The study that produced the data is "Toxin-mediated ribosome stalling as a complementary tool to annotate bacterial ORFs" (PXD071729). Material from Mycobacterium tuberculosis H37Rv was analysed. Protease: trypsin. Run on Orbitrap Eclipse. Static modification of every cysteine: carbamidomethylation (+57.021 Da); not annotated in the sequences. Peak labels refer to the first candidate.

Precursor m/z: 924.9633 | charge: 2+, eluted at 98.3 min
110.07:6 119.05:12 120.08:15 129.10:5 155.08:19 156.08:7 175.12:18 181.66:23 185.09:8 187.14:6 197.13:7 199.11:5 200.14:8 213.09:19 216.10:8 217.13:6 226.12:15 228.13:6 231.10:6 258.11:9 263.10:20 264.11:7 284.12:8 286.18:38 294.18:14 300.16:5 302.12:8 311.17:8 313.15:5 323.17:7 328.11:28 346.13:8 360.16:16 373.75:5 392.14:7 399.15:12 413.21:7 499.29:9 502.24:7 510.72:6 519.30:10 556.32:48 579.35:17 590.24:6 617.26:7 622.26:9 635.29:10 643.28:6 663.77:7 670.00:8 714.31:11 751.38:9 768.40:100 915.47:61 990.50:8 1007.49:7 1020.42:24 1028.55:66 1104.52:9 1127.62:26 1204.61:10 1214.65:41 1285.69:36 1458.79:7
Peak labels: 175.12 -> y1; 556.32 -> y5; 768.40 -> y7; 915.47 -> y8; 1028.55 -> y9; 1127.62 -> y10; 1214.65 -> y11; 1285.69 -> y12; 263.10 -> b2; 392.14 -> b3; 751.38 -> y7-NH3; 617.26 -> b6-H2O; 185.09 -> internal-PD-CO; 197.13 -> internal-PV; 213.09 -> internal-PD; 231.10 -> internal-ET; 311.17 -> internal-NPV; 328.11 -> internal-DET-H2O; 346.13 -> internal-DET; 360.16 -> internal-FPD; 120.08 -> F immonium
Candidates, best first:
  FDETAASVLFPDNPVAR | 0.99
Mods: none
Calculated monoisotopic mass: 1847.9054 Da
Precursor error: +3.6 ppm
Matched intensity: 57%
Species: Mycobacterium tuberculosis
Residues the ladder does not order: F1-D2, T4-A5, P11-D12, N13-A16